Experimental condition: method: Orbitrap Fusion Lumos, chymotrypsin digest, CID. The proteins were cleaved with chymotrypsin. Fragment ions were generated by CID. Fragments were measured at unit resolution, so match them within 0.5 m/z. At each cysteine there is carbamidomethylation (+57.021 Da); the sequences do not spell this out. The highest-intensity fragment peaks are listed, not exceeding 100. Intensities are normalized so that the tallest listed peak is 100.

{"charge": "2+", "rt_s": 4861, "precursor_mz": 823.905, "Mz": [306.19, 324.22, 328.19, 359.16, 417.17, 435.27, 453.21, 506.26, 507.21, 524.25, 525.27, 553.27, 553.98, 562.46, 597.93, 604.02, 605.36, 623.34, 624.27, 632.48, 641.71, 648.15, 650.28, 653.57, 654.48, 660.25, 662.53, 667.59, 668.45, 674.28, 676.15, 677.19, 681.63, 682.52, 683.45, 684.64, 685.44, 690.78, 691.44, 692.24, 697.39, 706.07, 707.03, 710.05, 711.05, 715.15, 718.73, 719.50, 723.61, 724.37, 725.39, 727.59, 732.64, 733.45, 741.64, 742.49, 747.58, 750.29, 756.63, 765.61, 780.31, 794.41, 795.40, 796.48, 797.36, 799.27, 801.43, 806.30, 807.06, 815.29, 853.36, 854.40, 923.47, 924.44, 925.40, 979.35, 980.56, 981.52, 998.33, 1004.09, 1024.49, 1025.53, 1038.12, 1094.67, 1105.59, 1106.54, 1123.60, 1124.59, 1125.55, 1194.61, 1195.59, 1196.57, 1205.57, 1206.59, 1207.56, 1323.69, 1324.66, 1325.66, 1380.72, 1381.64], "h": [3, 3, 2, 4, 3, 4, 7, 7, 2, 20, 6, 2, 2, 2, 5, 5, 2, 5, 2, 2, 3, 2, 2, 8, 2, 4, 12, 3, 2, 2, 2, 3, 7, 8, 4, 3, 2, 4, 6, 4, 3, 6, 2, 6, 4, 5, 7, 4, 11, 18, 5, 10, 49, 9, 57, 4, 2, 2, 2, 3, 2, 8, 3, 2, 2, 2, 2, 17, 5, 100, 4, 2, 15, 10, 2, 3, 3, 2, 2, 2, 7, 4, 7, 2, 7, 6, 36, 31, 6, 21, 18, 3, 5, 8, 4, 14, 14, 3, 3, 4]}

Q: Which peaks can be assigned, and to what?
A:
ion	m/z
y3	324.22
y4	453.21
y5	524.25
y6	623.34
y7	724.37
y8	853.36
b5	553.27
b7	794.41
b8	923.47
b9	1024.49
b10	1123.60
b11	1194.61
b12	1323.69
b12^2	662.53
b13	1380.72
b14^2	741.64
y3-18	306.19
y4-18	435.27
y5-18	506.26
y6-18	605.36
b10-18	1105.59
prec-18^2	815.29
y6 iso1	624.27
y7 iso1	725.39
b7 iso1	795.40
y8 iso1	854.40
b8 iso1	924.44
b9 iso1	1025.53
b10 iso1	1124.59
b11 iso1	1195.59
b12 iso1	1324.66

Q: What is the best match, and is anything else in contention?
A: {"SLTHNQLETVAEGTF": 0.99}

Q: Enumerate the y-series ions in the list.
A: y3, y4, y5, y6, y7 and y8.

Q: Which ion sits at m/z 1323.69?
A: The peak at m/z 1323.69 belongs to b12, i.e. the first 12 residues (SLTHNQLETVAE), charge 1+.